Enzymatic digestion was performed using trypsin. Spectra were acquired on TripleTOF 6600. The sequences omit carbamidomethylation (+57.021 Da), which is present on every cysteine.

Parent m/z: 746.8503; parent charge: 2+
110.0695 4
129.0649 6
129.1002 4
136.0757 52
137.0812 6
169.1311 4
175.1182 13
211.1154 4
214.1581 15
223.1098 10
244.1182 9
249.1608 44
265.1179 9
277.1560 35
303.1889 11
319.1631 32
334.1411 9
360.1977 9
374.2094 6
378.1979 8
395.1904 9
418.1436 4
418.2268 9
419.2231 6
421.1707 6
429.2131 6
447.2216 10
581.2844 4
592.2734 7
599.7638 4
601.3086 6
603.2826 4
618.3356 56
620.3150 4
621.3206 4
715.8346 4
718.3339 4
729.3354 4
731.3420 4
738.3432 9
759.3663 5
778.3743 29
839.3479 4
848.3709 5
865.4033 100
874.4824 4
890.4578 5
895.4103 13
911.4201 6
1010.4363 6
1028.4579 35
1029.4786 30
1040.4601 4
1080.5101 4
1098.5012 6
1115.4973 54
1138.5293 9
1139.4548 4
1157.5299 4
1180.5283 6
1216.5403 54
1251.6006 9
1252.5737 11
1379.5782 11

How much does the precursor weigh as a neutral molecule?
1491.686 Da, found by subtracting 1.00728 from the m/z and multiplying the difference by 2.

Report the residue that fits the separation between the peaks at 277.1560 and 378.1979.
Gap: 101.0419 | Match: threonine (T) | Residue mass: 101.0477

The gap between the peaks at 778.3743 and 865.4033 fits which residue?
The gap equals 87.0290 and corresponds to serine (S), which has a residue mass of 87.0320.

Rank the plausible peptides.
#1 LYTSYSCPFAQR	99%

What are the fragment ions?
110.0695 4 none
129.0649 6 none
129.1002 4 none
136.0757 52 immonium Y
137.0812 6 none
169.1311 4 none
175.1182 13 y1
211.1154 4 none
214.1581 15 none
223.1098 10 none
244.1182 9 none
249.1608 44 a2
265.1179 9 internal-YT
277.1560 35 b2
303.1889 11 none
319.1631 32 none
334.1411 9 none
360.1977 9 b3-18
374.2094 6 y3
378.1979 8 b3
395.1904 9 none
418.1436 4 none
418.2268 9 none
419.2231 6 none
421.1707 6 none
429.2131 6 none
447.2216 10 b4-18
581.2844 4 none
592.2734 7 none
599.7638 4 y10-18^2+
601.3086 6 y5-17
603.2826 4 none
618.3356 56 y5
620.3150 4 none
621.3206 4 none
715.8346 4 none
718.3339 4 none
729.3354 4 none
731.3420 4 none
738.3432 9 precursor-17^2+
759.3663 5 none
778.3743 29 y6
839.3479 4 none
848.3709 5 y7-17
865.4033 100 y7
874.4824 4 none
890.4578 5 none
895.4103 13 none
911.4201 6 none
1010.4363 6 y8-18
1028.4579 35 y8
1029.4786 30 none
1040.4601 4 none
1080.5101 4 none
1098.5012 6 none
1115.4973 54 y9
1138.5293 9 none
1139.4548 4 none
1157.5299 4 none
1180.5283 6 none
1216.5403 54 y10
1251.6006 9 none
1252.5737 11 none
1379.5782 11 y11

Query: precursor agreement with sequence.
Against the calculated m/z of 746.8481, the error is +2.9 ppm.

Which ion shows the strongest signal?
The signal at m/z 865.4033 is annotated y7: the last 7 residues (SCPFAQR), charge 1+.

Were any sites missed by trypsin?
There are none.